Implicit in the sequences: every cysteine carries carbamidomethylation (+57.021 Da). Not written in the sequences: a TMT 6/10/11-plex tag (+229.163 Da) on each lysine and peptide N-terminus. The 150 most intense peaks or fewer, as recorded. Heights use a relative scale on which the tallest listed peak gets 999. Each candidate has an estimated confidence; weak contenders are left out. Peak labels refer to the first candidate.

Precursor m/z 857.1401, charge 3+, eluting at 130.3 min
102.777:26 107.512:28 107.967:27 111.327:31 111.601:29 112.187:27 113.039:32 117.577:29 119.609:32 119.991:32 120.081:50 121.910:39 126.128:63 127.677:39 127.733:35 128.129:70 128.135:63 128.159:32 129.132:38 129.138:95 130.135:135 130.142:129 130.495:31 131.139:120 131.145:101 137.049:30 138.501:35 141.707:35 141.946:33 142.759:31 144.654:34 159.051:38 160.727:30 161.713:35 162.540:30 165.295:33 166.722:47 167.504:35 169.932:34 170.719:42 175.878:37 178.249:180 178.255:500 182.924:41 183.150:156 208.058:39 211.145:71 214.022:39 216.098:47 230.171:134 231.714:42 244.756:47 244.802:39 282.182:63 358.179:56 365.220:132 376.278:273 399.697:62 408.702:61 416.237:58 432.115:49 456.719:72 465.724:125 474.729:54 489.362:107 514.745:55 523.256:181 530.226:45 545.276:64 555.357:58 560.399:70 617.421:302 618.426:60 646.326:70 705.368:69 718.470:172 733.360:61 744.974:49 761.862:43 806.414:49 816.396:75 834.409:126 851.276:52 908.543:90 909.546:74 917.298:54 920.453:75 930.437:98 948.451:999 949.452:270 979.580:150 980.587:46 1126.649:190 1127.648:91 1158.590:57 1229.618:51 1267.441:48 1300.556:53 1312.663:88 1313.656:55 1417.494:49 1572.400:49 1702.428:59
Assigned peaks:
y1 376.28
y2 489.36
y3 560.40
y4 617.42
y5 718.47
y6 908.54
y7 979.58
y8 1126.65
b2 416.24
b3 545.28
b4 646.33
b5 733.36
b6 834.41
b7 948.45
b9 1158.59
b10 1229.62
b6-H2O 816.40
b7-H2O 930.44
b11-H2O 1312.66
a5 705.37
a6 806.41
a7 920.45
int PI-CO 183.15
int PI 211.15
int TN 216.10
int PIA 282.18
Imm-F 120.08
whole tag 230.17
reporter 126.13
reporter 128.13
reporter 128.14
reporter 129.13
reporter 129.14
reporter 130.14
reporter 130.14
reporter 131.14
reporter 131.15
y4+i 618.43
y6+i 909.55
b7+i 949.45
y7+i 980.59
y8+i 1127.65
b11-H2O+i 1313.66
First choice: GEETSTNPIATIFAW(kyn)TGALK, 0.90
Modifications: oxidation to kynurenine on W15
Chemical formula: C110[13C]8H187N25[15N]2O36
Theoretical neutral mass: 2568.3841 Da
Cleavages seen: 16 of 19
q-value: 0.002
From protein: Isocitrate dehydrogenase [NADP] (Dhaf_1523, B8FP50)
Measured neutral mass: 2568.398 Da

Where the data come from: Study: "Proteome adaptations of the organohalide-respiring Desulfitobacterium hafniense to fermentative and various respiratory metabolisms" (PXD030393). The material is from Desulfitobacterium hafniense DCB-2. The sample: strain: DCB-2; material: cells; extract: OFF-Gel peptide fraction; fraction: 01. Peptides were generated by digestion with trypsin. Instrument used: Orbitrap Fusion Lumos. Fragmentation used: HCD.